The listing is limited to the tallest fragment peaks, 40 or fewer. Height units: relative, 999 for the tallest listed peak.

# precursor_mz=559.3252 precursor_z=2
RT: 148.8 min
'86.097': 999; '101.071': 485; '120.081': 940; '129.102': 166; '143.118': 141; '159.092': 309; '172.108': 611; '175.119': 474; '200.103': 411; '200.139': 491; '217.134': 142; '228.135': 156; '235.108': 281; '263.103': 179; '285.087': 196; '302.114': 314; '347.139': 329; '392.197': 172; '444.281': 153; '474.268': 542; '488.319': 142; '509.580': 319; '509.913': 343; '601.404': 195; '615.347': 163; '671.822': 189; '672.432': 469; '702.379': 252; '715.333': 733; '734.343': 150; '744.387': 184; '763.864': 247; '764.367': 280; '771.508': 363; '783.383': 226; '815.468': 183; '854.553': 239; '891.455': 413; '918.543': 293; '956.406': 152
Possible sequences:
1. [Carbamidomethyl]-AAM[Oxidation]VALSLLR, probability 0.70
Measured neutral mass: 1116.636 Da
Labelled peaks:
'86.097': 999 <imm. L/I>; '101.071': 485 <a1>; '120.081': 940 <unassigned>; '129.102': 166 <unassigned>; '143.118': 141 <unassigned>; '159.092': 309 <unassigned>; '172.108': 611 <a2>; '175.119': 474 <y1>; '200.103': 411 <b2>; '200.139': 491 <unassigned>; '217.134': 142 <unassigned>; '228.135': 156 <unassigned>; '235.108': 281 <unassigned>; '263.103': 179 <unassigned>; '285.087': 196 <unassigned>; '302.114': 314 <unassigned>; '347.139': 329 <b3>; '392.197': 172 <unassigned>; '444.281': 153 <unassigned>; '474.268': 542 <unassigned>; '488.319': 142 <y4>; '509.580': 319 <unassigned>; '509.913': 343 <unassigned>; '601.404': 195 <y5>; '615.347': 163 <unassigned>; '671.822': 189 <unassigned>; '672.432': 469 <unassigned>; '702.379': 252 <unassigned>; '715.333': 733 <unassigned>; '734.343': 150 <unassigned>; '744.387': 184 <unassigned>; '763.864': 247 <unassigned>; '764.367': 280 <unassigned>; '771.508': 363 <y7>; '783.383': 226 <unassigned>; '815.468': 183 <unassigned>; '854.553': 239 <unassigned>; '891.455': 413 <unassigned>; '918.543': 293 <y8>; '956.406': 152 <unassigned>

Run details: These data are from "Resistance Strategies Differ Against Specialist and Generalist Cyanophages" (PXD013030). Sample details: organism: Synechococcus; treatment: cyanophage infection. The peptides come from proteins digested with trypsin. The instrument was Q Exactive, and the fragmentation method was HCD.